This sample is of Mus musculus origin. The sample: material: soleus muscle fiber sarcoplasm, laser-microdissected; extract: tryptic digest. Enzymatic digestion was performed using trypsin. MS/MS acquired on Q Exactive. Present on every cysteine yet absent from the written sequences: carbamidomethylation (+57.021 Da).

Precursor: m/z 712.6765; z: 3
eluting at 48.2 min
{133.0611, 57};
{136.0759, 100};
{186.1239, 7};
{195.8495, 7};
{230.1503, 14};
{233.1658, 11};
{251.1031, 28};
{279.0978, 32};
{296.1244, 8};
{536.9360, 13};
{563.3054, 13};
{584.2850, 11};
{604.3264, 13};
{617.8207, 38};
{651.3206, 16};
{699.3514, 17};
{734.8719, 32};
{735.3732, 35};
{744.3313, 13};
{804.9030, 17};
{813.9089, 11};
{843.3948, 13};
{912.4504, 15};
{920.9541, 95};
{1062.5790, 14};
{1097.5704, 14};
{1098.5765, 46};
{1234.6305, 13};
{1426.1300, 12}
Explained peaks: 133.06 y1, 296.12 y2, 186.12 b2, 651.32 b6, 1097.57 b10, 1234.63 b11, 617.82 b11^2, 699.35 b12^2, 734.87 b13^2, 813.91 b15^2, 920.95 b17^2, 279.10 y2-17, 804.90 b15-18^2, 136.08 Imm-Y, 735.37 b13^2 13C
Likeliest peptide: GKQEAHFSLVHYAGTVDYN
Posterior probability: 0.99
Formula: C96H138N26O30
Mass error: +0.2 ppm
Matched intensity: 69%
Neutral mass: 2135.008 Da
Specificity: one end was not made by the enzyme